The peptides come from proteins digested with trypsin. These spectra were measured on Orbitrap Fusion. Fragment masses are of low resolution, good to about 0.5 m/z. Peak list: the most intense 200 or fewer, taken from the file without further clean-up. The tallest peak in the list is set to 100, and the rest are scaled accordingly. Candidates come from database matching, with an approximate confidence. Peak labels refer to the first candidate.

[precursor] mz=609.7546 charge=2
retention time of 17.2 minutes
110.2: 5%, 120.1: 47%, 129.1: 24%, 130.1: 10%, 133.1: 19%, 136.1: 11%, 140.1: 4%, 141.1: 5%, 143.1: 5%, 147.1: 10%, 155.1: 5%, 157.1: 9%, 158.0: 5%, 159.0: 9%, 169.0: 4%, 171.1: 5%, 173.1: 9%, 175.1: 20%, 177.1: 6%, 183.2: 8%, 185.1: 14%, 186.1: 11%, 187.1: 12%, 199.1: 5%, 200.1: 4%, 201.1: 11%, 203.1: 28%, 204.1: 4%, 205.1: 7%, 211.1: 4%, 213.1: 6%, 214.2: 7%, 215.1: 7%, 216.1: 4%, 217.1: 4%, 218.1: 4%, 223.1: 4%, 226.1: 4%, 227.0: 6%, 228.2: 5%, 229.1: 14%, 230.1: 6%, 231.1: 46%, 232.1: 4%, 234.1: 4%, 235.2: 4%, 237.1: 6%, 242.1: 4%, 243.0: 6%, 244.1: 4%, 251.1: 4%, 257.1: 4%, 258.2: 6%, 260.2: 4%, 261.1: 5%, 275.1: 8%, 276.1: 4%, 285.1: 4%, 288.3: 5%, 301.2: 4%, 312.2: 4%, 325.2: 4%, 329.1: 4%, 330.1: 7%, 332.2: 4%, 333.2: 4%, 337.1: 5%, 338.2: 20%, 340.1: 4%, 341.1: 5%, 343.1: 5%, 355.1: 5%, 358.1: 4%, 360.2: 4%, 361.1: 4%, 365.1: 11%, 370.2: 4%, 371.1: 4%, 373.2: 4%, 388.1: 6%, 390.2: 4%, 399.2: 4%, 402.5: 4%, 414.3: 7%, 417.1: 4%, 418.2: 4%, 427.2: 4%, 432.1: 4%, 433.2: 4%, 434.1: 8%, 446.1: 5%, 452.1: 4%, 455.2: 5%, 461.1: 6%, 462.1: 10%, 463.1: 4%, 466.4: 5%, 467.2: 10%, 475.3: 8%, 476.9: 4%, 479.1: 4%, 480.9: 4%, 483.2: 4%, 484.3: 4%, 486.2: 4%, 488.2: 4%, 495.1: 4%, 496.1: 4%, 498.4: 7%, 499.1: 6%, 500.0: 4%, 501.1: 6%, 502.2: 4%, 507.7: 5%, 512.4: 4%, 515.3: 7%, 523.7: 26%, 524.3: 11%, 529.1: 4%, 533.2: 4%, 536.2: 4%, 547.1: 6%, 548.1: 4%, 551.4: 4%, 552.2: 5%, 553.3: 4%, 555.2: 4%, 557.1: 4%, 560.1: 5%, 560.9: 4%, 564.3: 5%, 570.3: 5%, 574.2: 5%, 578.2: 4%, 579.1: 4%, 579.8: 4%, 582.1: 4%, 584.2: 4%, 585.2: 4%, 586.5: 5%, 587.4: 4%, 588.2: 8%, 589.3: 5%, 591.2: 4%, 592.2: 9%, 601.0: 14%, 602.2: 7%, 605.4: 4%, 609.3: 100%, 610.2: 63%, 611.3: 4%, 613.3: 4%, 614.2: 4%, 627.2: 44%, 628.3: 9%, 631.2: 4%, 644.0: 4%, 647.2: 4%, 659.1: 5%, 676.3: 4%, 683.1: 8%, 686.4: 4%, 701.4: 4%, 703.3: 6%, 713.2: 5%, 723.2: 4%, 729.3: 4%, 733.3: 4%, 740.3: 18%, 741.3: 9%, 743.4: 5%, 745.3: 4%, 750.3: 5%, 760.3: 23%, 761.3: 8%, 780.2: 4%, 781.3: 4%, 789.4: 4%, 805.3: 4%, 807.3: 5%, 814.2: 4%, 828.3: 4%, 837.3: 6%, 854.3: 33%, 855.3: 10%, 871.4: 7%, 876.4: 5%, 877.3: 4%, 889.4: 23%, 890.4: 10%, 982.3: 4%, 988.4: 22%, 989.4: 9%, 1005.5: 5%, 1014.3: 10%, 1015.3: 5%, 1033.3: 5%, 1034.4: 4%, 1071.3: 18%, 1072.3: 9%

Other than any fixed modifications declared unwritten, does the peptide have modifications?
Yes, list carbamidomethylation on C3 and carbamidomethylation on C6.

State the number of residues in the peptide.
9 residues in total.

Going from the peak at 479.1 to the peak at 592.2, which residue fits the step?
The distance between the peaks is 113.1, which fits the residue mass of leucine or isoleucine (L/I), 113.1.

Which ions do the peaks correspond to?
175.1 = y1, 338.2 = y2, 467.2 = y3, 627.2 = y4, 740.3 = y5, 854.3 = y6, 1014.3 = y7, 1071.3 = y8, 205.1 = b2, 365.1 = b3, 479.1 = b4, 592.2 = b5, 461.1 = b4-H2O, 462.1 = b4-NH3, 574.2 = b5-H2O, 177.1 = a2, 337.1 = a3, 601.0 = p-H2O++, 136.1 = imm(Y), 628.3 = y4 13C, 741.3 = y5 13C, 855.3 = y6 13C, 1015.3 = y7 13C, 1072.3 = y8 13C

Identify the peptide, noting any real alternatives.
FGC(+57.02)NLC(+57.02)EYR
Match confidence: 0.99

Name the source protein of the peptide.
LD10772p (Dmel\CG10979, Q9VNI5, Drosophila melanogaster), residues 549 to 557; number of other genes with the same peptide: 1.

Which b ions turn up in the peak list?
b2, b3, b4 and b5.

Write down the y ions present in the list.
y1, y2, y3, y4, y5, y6, y7 and y8.

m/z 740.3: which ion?
That's y5 at m/z 740.3, in other words the last 5 residues (LCEYR), charge 1+.